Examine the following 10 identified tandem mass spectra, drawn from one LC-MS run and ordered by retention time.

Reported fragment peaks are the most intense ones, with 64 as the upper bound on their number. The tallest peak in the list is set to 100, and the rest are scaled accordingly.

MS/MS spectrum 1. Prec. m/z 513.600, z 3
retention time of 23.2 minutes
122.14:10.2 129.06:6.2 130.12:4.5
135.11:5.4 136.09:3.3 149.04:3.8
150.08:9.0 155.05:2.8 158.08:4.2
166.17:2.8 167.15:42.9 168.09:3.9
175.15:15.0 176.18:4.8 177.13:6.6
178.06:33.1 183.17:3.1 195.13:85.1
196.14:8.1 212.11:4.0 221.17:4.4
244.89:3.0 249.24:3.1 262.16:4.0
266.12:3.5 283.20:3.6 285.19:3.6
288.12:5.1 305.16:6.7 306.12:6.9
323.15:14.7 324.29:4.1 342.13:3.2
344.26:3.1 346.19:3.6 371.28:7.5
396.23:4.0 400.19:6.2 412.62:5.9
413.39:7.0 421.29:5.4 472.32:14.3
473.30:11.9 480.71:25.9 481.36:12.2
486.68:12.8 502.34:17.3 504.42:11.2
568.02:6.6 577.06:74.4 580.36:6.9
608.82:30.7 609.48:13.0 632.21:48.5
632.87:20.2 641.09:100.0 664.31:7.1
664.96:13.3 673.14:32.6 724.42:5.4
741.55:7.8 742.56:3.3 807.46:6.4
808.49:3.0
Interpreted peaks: 195.13: b2, 167.15: a2, 673.14: y12(2+), 608.82: y11(2+), 175.15: y1, 323.15: b3, 472.32: y4, 306.12: b3-NH3, 580.36: y10(2+), 305.16: b3-H2O, 177.13: b2-H2O, 158.08: y1-NH3, 262.16: y2
Candidates:
1) GHQGAAEM[+15.9949]LRPISR	very high
Mods: oxidation on M8
Measured neutral mass: 1537.778 Da

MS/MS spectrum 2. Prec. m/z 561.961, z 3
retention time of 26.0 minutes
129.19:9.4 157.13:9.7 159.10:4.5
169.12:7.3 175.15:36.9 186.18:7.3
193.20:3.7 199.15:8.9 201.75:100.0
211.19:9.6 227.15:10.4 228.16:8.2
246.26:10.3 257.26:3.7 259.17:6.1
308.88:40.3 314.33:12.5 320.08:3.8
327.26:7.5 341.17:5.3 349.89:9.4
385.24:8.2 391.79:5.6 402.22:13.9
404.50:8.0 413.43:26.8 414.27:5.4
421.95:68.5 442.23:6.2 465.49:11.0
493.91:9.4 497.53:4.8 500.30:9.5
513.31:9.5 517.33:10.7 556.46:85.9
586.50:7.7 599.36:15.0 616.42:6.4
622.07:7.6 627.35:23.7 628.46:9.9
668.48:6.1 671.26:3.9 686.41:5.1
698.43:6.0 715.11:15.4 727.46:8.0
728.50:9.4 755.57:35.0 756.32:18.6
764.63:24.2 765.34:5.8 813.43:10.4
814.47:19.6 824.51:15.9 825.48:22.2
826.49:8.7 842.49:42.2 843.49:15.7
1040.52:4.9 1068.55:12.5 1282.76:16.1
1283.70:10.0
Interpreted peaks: 201.75: y3(2+), 421.95: y7(2+) or b8(2+), 842.49: y7 or b8, 308.88: y5(2+), 175.15: y1, 755.57: b14(2+), 764.63: y14(2+), 627.35: b5, 1282.76: b12, 824.51: y7-H2O or b8-H2O, 715.11: y13(2+), 599.36: y5-NH3 or a5, 402.22: y3, 314.33: b5(2+), 1068.55: b10, 465.49: y8(2+), 517.33: y4, 1283.70: b12 isotope, 628.46: b5 isotope, 157.13: y1-H2O, 500.30: y4-NH3, 513.31: b4, 129.19: a1, 728.50: y6-NH3, 349.89: b6(2+), 493.91: y9(2+), 385.24: y3-NH3, 727.46: y6-H2O, 586.50: y11(2+), 622.07: y12(2+), 616.42: y5, 442.23: b3, 259.17: y4(2+), 668.48: b13-H2O(2+), 698.43: b6, 159.10: immonium W, 257.26: b4(2+)
Candidates:
1) RVWANAGSPEVDARR	very high
Mods: none
Measured neutral mass: 1682.861 Da

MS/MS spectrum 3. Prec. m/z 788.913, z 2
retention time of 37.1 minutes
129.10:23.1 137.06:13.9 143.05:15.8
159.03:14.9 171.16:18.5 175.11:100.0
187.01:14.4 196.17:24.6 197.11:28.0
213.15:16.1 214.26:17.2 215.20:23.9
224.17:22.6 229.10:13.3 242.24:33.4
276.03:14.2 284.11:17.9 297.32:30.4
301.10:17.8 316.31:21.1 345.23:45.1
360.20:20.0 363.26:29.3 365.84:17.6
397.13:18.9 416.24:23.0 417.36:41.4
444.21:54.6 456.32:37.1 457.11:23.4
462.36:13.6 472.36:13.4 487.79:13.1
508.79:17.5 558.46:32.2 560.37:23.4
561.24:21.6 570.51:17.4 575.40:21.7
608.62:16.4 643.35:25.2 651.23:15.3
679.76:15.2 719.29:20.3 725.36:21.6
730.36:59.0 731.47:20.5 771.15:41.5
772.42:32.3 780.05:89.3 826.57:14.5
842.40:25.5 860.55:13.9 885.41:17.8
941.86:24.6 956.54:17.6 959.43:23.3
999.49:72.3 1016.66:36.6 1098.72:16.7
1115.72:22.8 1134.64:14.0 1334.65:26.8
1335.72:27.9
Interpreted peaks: 175.11: y1, 780.05: parent-H2O(2+), 730.36: y7, 444.21: b5-H2O, 345.23: b4-H2O, 1016.66: y11, 558.46: y12(2+), 363.26: b4, 643.35: y6, 959.43: y10, 129.10: b2, 1115.72: y12, 731.47: y7 isotope, 885.41: y9-NH3, 508.79: y11(2+), 276.03: b3, 462.36: b5
Candidates:
1) GAFSVVGGGDSAAAVRR	very high
Mods: none
Measured neutral mass: 1575.811 Da

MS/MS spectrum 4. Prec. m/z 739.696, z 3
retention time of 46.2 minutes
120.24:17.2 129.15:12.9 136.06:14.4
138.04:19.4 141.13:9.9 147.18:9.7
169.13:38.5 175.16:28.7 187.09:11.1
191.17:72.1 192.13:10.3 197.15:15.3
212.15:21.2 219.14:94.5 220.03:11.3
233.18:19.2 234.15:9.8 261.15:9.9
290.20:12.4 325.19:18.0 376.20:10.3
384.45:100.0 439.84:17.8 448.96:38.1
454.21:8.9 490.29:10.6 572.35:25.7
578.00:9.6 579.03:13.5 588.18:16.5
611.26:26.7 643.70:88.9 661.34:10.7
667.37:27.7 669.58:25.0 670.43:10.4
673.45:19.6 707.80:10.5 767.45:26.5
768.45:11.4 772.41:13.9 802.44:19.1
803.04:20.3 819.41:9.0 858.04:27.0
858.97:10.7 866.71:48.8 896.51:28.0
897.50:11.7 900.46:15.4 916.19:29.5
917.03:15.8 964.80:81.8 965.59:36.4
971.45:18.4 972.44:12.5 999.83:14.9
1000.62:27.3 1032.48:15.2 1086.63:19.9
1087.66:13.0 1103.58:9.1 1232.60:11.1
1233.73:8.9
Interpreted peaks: 384.45: y6(2+), 219.14: b2, 643.70: y15(3+), 964.80: y15(2+), 191.17: a2, 866.71: y13(2+), 448.96: y7(2+), 916.19: y14(2+), 175.16: y1, 896.51: y7, 611.26: y14(3+), 767.45: y6, 669.58: y10(2+), 802.44: y12(2+), 120.24: immonium F, 588.18: y9(2+), 136.06: immonium Y, 290.20: b3, 897.50: y7 isotope, 768.45: y6 isotope
Candidates:
1) AFAPVQEHYYDEPPRIER	very high
Mods: none
Measured neutral mass: 2216.066 Da

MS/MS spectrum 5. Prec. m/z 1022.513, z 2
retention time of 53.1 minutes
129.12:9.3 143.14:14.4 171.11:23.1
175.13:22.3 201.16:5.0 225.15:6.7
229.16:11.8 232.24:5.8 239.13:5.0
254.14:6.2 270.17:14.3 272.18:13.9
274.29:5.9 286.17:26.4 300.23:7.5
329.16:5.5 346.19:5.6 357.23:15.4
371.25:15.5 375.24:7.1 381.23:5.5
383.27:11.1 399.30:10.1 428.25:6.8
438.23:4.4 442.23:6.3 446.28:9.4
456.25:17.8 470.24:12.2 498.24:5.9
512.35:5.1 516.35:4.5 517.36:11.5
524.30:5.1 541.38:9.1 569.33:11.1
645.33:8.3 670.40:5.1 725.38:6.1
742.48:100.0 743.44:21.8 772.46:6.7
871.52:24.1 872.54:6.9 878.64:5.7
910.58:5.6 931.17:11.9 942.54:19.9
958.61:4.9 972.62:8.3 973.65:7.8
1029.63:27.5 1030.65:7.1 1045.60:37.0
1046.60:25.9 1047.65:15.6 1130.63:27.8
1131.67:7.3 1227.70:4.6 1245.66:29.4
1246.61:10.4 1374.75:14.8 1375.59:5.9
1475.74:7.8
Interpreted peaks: 742.48: y8, 1245.66: y13, 1130.63: y12, 1029.63: y11, 871.52: y9, 171.11: b2, 175.13: y1, 743.44: y8 isotope, 942.54: y10, 456.25: b5, 371.25: a4, 357.23: y3-H2O, 1374.75: y14, 143.14: a2, 270.17: b3, 517.36: y5, 569.33: b6, 1246.61: y13 isotope, 399.30: b4, 446.28: y4, 541.38: a6, 645.33: y7, 1475.74: y15, 1131.67: y12 isotope, 1030.65: y11 isotope, 375.24: y3, 872.54: y9 isotope, 725.38: y8-NH3, 1375.59: y14 isotope, 274.29: y2, 381.23: b4-H2O, 670.40: b7, 1227.70: y13-H2O, 438.23: b5-H2O
Candidates:
1) AVVEGITEDTSAEPGAAATVR	very high
Mods: none
Measured neutral mass: 2043.011 Da

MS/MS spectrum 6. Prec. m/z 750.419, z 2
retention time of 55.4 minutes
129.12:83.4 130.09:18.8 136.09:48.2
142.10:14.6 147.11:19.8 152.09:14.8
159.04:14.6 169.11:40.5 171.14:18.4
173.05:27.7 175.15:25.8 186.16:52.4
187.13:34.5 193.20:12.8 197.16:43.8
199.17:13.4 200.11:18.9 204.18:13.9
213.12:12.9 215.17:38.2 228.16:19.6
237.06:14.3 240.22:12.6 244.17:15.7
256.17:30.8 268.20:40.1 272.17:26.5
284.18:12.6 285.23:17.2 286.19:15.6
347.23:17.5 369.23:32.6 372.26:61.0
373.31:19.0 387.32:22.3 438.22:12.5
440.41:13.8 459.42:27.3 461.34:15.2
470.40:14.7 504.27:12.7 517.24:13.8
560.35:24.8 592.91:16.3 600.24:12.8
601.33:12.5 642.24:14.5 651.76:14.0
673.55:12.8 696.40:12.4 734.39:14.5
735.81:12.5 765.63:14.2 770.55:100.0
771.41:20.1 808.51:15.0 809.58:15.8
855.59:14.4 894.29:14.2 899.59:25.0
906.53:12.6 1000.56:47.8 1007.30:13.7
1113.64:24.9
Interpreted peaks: 770.55: y8, 129.12: y1-H2O, 372.26: y4, 186.16: y2-H2O, 1000.56: y10, 197.16: b2-H2O, 268.20: b3-H2O, 215.17: b2, 369.23: b4-H2O, 459.42: y5, 899.59: y9, 1113.64: y11, 560.35: y6, 387.32: b4, 771.41: y8 isotope, 147.11: y1, 373.31: y4 isotope, 286.19: b3, 204.18: y2, 673.55: y7
Candidates:
1) LTATLTEPLTSPAGK	very high
Mods: none
Measured neutral mass: 1498.823 Da

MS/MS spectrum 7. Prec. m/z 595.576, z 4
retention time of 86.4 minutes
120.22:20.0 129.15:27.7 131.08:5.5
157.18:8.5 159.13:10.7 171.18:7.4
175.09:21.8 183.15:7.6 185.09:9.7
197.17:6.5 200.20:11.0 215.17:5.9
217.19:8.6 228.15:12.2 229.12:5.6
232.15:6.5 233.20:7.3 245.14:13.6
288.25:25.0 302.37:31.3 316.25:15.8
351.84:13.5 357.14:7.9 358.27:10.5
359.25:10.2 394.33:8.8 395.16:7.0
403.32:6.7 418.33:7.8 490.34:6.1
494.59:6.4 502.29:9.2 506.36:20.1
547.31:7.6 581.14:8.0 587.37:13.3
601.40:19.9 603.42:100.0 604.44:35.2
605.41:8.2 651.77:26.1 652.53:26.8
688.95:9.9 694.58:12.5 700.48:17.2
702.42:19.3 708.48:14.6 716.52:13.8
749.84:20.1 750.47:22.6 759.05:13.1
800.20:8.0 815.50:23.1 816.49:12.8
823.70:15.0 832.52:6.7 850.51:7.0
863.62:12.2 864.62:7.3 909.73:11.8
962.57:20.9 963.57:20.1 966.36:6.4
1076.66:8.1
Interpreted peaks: 603.42: y5, 604.44: y5 isotope, 302.37: y5(2+), 651.77: b12(2+), 175.09: y1, 506.36: y4, 120.22: immonium F, 601.40: b6-NH3, 823.70: b15-H2O(2+), 708.48: b13(2+), 716.52: y6, 759.05: b14(2+), 863.62: y7, 228.15: y2-H2O, 200.20: b2, 157.18: y1-H2O, 183.15: b2-NH3, 547.31: b5, 864.62: y7 isotope, 832.52: b15(2+)
Candidates:
1) AKAEFAEREGVNLTFLPFIAR	very high
Mods: none
Measured neutral mass: 2378.275 Da

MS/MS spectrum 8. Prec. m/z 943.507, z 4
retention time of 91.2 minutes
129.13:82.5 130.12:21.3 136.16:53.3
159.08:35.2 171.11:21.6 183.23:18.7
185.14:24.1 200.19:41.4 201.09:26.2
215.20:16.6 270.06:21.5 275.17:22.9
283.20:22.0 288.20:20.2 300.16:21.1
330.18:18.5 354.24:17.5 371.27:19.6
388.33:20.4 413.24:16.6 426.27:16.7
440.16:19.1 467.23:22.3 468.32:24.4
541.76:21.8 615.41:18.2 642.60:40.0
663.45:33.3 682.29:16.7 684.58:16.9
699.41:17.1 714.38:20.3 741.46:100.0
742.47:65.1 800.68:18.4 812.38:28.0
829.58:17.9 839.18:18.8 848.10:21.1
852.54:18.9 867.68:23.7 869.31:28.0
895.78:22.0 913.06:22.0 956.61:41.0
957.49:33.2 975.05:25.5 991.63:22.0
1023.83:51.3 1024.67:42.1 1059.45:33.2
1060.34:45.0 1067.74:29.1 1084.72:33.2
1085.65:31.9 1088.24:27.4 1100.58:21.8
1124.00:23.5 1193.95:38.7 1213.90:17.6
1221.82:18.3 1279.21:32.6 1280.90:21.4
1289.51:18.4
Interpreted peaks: 741.46: y7, 129.13: y1-H2O, 136.16: b3(2+), 1023.83: b20(2+), 200.19: b2, 956.61: y9, 642.60: b12(2+) or b6, 1193.95: b24(2+), 159.08: immonium W, 1084.72: y10, 1059.45: b21(2+) or y21(2+), 812.38: b8, 1124.00: y23(2+), 275.17: y2, 913.06: y18(2+), 388.33: y3, 371.27: y3-NH3 or y7(2+), 852.54: y8-NH3, 183.23: b2-NH3, 699.41: b7, 682.29: b7-NH3
Candidates:
1) AKAEELGLTWLAEIGAHGVVAGPDSTLQSQPANAIKK	very high
Mods: none
Measured neutral mass: 3769.999 Da

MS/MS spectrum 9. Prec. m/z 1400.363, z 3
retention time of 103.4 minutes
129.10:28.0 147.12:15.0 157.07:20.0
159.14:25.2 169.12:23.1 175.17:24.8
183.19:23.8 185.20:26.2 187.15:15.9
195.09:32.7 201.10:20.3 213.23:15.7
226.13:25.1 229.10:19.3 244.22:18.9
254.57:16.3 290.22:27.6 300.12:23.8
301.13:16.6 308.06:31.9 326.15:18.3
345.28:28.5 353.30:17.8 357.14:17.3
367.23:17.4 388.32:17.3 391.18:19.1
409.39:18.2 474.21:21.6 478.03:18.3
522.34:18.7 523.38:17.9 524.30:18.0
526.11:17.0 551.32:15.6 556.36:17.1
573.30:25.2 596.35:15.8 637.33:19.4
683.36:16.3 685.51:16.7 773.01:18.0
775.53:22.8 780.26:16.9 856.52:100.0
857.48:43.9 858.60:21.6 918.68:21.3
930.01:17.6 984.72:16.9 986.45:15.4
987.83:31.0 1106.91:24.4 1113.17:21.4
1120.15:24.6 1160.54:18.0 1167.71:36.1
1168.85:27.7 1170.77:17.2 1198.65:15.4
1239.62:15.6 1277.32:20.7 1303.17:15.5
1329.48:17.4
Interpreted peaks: 856.52: y8, 857.48: y8 isotope, 1167.71: y11, 195.09: b2, 308.06: b3, 345.28: y3, 1168.85: y11 isotope, 290.22: b3-H2O or b6(2+), 573.30: y5, 159.14: immonium W, 175.17: y1, 391.18: b4-H2O, 522.34: b5, 409.39: b4, 773.01: b16(2+), 367.23: b8(2+), 1170.77: y21(2+), 556.36: y5-NH3
Candidates:
1) HGLTLGGPIAIEIGNTEWPKWESVM[+15.9949]SPDPVDPADLDVAR	high
Mods: oxidation on M25
Measured neutral mass: 4198.067 Da

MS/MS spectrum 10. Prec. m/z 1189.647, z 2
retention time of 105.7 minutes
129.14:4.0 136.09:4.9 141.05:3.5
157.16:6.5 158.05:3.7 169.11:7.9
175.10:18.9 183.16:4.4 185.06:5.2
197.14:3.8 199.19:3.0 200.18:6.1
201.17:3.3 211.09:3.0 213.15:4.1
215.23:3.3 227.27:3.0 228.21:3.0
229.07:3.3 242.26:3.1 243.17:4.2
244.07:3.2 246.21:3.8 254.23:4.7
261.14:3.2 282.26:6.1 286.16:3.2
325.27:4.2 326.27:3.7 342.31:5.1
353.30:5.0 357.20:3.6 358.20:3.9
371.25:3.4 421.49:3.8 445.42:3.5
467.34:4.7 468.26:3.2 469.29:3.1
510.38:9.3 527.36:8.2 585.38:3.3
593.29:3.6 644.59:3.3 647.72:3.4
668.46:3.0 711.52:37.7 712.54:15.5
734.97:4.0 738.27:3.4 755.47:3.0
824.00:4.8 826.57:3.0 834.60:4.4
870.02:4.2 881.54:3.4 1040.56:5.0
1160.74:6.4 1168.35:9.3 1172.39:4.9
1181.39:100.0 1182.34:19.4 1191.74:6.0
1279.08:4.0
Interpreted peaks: 711.52: y7, 175.10: y1, 712.54: y7 isotope, 510.38: y5-NH3, 527.36: y5, 157.16: y1-H2O, 1191.74: b11-H2O, 342.31: y3-NH3, 1040.56: y10, 136.09: immonium Y, 254.23: b2, 325.27: b3, 129.14: a1, 246.21: y2, 229.07: y2-NH3, 585.38: b5, 228.21: y2-H2O, 755.47: b7, 826.57: y8
Candidates:
1) RPALFVASYFGELTDALPALAR	very high
Mods: none
Measured neutral mass: 2377.279 Da

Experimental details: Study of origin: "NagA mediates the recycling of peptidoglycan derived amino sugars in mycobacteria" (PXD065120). The material is from Mycolicibacterium smegmatis. Experimental condition: material: whole cells; medium: Middlebrook 7H9; time: mid-exponential phase (OD600 0.8); genotype: wild type. Proteins were digested with trypsin. What were the spectra measured on? Orbitrap Fusion. Fragments were measured at unit resolution, so match them within 0.5 m/z.